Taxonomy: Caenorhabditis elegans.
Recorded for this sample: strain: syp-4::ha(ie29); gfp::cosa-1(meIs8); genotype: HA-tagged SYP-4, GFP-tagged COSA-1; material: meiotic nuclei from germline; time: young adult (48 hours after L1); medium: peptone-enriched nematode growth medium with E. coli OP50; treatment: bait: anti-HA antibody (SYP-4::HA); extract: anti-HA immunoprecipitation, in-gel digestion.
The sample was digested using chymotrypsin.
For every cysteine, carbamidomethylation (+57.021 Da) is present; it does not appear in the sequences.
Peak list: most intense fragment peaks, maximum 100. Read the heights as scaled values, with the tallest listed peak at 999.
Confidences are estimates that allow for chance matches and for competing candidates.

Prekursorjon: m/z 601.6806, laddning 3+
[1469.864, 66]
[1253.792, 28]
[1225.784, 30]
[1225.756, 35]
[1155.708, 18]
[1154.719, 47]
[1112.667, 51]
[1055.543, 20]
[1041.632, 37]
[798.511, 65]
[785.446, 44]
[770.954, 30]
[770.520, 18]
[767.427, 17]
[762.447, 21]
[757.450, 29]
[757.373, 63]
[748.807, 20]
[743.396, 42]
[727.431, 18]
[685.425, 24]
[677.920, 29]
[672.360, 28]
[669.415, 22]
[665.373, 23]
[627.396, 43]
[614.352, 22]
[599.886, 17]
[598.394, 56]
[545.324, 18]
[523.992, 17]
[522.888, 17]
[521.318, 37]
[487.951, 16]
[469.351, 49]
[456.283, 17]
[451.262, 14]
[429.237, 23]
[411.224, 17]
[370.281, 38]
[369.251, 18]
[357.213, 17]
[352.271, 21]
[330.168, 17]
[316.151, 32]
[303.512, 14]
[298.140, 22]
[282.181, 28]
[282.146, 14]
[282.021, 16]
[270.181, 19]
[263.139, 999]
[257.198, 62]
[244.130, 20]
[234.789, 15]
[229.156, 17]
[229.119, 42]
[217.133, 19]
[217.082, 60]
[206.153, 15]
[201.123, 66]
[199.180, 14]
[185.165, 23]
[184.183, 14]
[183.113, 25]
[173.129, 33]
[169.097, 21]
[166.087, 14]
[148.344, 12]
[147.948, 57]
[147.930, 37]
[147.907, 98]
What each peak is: 166.087 -> y1 +F, 263.139 -> y2 +P, 257.198 -> b2 +KK, 370.281 -> b3 +I, 469.351 -> b4 +V, 598.394 -> b5 +E, 685.425 -> b6 +S, 798.511 -> b7 +I, 1041.632 -> b9 +KD, 521.318 -> b9++, 1154.719 -> b10 +L, 1253.792 -> b11 +V, 627.396 -> b11++, 677.920 -> b12++ +T, 1469.864 -> b13 +D, 770.954 -> b14++ +A, 352.271 -> b3-H2O, 762.447 -> b14-NH3++, 770.520 -> a7, 1225.784 -> a11, 169.097 -> int(AP), 173.129 -> int(SI-CO), 183.113 -> int(SI-H2O), 201.123 -> int(SI), 217.082 -> int(ES), 229.119 -> int(VE), 244.130 -> int(KD), 298.140 -> int(VES-H2O), 316.151 -> int(VES), 330.168 -> int(ESI), 357.213 -> int(IKD), 429.237 -> int(IVES), 456.283 -> int(KDLV)
Call: KKIVESIKDLVTDAPF [almost certain, 99%]
Modifications: none | Molecular formula: C83H139N19O25 | Intensity explained: 68% | Backbone bonds with an ion: 13 of 15 | Species: Caenorhabditis elegans | Precursor neutral mass: 1802.020 Da | Order not fixed by the main ion series: K8-D9